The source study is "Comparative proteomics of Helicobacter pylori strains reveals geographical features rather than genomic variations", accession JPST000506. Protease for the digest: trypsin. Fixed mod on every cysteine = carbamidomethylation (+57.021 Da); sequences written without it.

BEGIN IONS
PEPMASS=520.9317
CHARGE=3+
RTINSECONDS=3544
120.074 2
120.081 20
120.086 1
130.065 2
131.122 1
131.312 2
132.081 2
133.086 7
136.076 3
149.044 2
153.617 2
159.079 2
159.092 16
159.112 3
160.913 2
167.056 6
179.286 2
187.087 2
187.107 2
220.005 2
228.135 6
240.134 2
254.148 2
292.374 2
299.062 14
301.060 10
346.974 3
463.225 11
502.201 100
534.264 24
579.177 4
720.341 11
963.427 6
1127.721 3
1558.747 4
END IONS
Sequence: GGLASVLNEWANSSR 90%
Chemical formula: C66H105N21O23
Monoisotopic mass: 1559.7692 Da
Precursor error: +2.6 ppm
Bond coverage: 5 of 14
Peak annotations: 463.225 y4+; 534.264 y5+ +A; 720.341 y6+ +W; 963.427 y8+ +NE; 228.135 b3+ +GGL; 159.092 W immonium